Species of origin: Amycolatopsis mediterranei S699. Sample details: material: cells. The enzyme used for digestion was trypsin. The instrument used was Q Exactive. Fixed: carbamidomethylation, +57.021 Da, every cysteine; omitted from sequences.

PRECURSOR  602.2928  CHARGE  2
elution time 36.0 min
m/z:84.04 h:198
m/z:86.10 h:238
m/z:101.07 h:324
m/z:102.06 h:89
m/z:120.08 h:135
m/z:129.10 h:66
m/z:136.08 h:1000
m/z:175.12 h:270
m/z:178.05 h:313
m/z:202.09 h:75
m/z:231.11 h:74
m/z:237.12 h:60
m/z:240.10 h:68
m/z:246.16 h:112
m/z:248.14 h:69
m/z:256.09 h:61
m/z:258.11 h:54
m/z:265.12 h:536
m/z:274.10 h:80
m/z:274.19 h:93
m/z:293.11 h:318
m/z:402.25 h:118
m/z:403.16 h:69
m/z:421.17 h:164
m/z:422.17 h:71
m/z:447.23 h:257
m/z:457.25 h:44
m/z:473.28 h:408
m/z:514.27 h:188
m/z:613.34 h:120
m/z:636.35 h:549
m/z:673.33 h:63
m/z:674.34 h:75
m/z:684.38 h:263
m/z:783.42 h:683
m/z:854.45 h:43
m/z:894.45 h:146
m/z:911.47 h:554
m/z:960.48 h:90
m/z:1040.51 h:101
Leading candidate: YEQFYAQVR
How sure: 0.99
Competing matches: -
Protein match: Gfo/Idh/MocA family oxidoreductase (RAM_47635, A0A9R0PA01)
Residues: 302-310
Observed mass: 1202.571 Da
Matched peaks: 136.08 immonium Y, 783.42 y6, 911.47 y7, 636.35 y5, 265.12 a2, 473.28 y4, 101.07 immonium Q, 293.11 b2, 175.12 y1, 84.04 immonium E-H2O, 421.17 b3, 894.45 y7-NH3, 120.08 immonium F, 402.25 y3, 1040.51 y8, 274.19 y2, 102.06 immonium E, 403.16 b3-H2O, 240.10 int(EQ-H2O), 258.11 int(EQ)